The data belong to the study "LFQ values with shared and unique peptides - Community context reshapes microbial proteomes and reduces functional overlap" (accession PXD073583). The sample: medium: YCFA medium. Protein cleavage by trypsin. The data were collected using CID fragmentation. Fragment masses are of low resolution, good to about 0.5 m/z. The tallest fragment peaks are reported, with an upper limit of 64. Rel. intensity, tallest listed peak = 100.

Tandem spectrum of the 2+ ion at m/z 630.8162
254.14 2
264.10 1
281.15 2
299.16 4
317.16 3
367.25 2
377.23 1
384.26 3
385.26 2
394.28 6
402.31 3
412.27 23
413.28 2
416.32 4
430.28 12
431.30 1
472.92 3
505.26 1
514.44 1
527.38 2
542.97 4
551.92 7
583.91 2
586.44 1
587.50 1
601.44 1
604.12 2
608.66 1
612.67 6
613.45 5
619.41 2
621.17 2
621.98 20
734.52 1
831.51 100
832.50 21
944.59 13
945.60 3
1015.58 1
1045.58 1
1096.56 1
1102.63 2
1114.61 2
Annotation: y8 at 831.51 | y8++ at 416.32 | y9 +L at 944.59 | y9++ at 472.92 | y11 +GT at 1102.63 | y11++ at 551.92 | b4 at 317.16 | b5 +L at 430.28 | b6 +P at 527.38 | b12 at 1114.61 | y11-H2O++ at 542.97 | b4-H2O at 299.16 | b5-H2O at 412.27 | b12-H2O at 1096.56 | a5 at 402.31 | prec-H2O++ at 621.98 | y8 isotope at 832.50 | y9 isotope at 945.60
Candidate: SAGTLPDNGAMVK, 99%
Formula: C52H89N15O19S; Monoisotopic mass: 1259.6180 Da; Error: -0.1 ppm; Explained intensity: 81%; Protein's organism: Butyrivibrio fibrisolvens; Stretches of unproven order: S1-A2, G3-T4, D7-V12